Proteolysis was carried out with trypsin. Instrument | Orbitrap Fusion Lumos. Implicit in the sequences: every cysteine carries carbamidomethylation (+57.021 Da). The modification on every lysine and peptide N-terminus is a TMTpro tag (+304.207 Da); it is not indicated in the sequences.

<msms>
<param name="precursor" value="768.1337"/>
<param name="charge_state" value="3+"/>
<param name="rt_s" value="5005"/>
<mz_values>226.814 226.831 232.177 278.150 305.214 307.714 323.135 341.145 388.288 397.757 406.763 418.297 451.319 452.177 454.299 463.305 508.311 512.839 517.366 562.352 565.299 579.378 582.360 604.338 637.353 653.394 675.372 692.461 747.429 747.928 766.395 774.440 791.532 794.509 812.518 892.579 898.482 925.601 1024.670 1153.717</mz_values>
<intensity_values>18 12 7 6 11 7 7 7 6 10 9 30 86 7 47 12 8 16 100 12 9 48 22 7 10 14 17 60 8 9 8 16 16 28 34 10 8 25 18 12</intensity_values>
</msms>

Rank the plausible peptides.
IVPPTLVEEQTVLQK
Confidence: 0.99

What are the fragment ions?
y1 at 451.319; y2 at 579.378; y3 at 692.461; y4 at 791.532; y5 at 892.579; b1 at 418.297; b2 at 517.366; b5 at 812.518; b6 at 925.601; b7 at 1024.670; b8 at 1153.717; y2-NH3 at 562.352; b5-H2O at 794.509; int. PPTLV at 508.311; int. PPTLVE at 637.353; whole tag at 305.214

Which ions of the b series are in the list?
b1, b2, b5, b6, b7 and b8.

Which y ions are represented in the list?
y1, y2, y3, y4 and y5.